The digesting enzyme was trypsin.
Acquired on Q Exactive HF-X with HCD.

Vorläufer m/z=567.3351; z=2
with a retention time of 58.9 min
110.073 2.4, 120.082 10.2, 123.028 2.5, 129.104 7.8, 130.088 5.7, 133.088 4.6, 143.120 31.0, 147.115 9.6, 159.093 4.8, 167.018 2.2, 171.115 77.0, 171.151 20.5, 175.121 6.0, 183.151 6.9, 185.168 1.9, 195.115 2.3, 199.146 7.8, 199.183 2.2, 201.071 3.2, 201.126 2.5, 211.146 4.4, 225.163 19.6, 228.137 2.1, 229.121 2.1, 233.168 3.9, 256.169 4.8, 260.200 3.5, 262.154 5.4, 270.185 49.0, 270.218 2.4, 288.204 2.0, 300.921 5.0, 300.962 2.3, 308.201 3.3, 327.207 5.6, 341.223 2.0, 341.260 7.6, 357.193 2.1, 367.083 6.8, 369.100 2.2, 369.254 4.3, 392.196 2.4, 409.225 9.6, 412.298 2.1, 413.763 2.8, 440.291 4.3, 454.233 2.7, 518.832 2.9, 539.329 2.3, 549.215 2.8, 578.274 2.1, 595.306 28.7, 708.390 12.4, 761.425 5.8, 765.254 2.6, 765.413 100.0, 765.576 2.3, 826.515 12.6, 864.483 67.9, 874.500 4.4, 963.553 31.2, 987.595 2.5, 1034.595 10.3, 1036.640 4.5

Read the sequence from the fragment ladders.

The precursor has m/z 567.3351 and charge 2+, which gives a neutral mass of 1132.656 Da.

y ions, from the C-terminus, starting at water plus a proton (19.018):
y1 175.121: +156.103 = R
y2 262.154: +87.033 = S
y3 409.225: +147.071 = F
y4 595.306: +186.081 = W
y5 708.390: +113.084 = L/I
y6 765.413: +57.023 = G
y7 864.483: +99.070 = V
y8 963.553: +99.070 = V
y9 1034.595: +71.042 = A
Difference between MH+ and the last y ion: 99.07 = V

b ladder from the N-terminus, baseline proton = 1.007:
b2 171.115: +170.108 = possibly A + V, or G + L/I
b3 270.185: +99.070 = V
b4 369.254: +99.069 = V

Spectrum assigned to VAVVGLWFSR (calc. 1132.639 Da). The ladders do not distinguish L from I.

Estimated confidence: 99%
Marked peaks: 120.082 imm. F, 143.120 a2, 159.093 imm. W, 171.115 b2, 171.151 internal VV-CO, 175.121 y1, 199.146 internal VV, 256.169 internal VVG, 262.154 y2, 270.185 b3, 327.207 internal AVVG, 341.260 a4, 369.254 b4, 392.196 y3-NH3, 409.225 y3, 578.274 y4-NH3, 595.306 y4, 708.390 y5, 765.413 y6, 864.483 y7, 963.553 y8, 1034.595 y9